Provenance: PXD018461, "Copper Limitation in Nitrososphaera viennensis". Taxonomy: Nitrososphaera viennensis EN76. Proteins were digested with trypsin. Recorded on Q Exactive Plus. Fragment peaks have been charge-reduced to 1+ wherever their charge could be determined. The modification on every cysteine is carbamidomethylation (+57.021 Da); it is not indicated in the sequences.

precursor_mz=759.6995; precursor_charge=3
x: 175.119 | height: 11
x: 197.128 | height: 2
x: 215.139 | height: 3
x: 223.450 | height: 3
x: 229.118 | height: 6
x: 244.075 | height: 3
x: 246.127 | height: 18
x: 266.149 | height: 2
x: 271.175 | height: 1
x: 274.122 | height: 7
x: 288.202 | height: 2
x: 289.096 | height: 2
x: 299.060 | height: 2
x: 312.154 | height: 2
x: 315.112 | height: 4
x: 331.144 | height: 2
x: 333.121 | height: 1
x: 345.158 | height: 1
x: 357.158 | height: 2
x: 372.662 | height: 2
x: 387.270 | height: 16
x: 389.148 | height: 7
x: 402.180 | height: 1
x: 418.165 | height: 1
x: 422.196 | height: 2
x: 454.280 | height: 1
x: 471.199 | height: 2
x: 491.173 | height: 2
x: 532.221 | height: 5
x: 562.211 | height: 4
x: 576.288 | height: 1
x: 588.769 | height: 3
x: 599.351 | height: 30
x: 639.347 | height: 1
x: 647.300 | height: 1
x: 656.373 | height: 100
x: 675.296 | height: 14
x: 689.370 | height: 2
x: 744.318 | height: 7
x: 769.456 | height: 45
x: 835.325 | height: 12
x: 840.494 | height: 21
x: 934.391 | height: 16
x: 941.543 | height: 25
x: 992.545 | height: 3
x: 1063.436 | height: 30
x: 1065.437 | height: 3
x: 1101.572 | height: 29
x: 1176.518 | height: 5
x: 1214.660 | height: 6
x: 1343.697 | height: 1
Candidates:
1. CIGCALCVEICTALGPDVLR	99%
Mods: only the fixed ones
Elemental formula: C94H161N27O30S4
Error: -0.8 ppm
Share of listed intensity explained: 90%
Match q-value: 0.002
From protein: 4Fe-4S ferredoxin iron-sulfur binding domain protein (NVIE_020610, A0A060HLF0)
Position in protein: 14-33
Measured neutral mass: 2276.077 Da
Order not fixed by the main ion series: C1-I2, P16-D17
Assignments: y1 = 175.119, int(VE) = 229.118, a2 = 246.127, y2-NH3 = 271.175, b2 = 274.122, y2 = 288.202, int(GCA) = 289.096, int(PDV) = 312.154, int(CTA-H2O) = 315.112, b3 = 331.144, int(CTA) = 333.121, int(CAL) = 345.158, y3 = 387.270, int(CVE) = 389.148, int(IGCA) = 402.180, b4 = 491.173, b5 = 562.211, y5 = 599.351, y6-NH3 = 639.347, a6 = 647.300, y6 = 656.373, b6 = 675.296, y7 = 769.456, b7 = 835.325, y8 = 840.494, b8 = 934.391, y9 = 941.543, b9 = 1063.436, y10 = 1101.572, b10 = 1176.518, y11 = 1214.660, y12 = 1343.697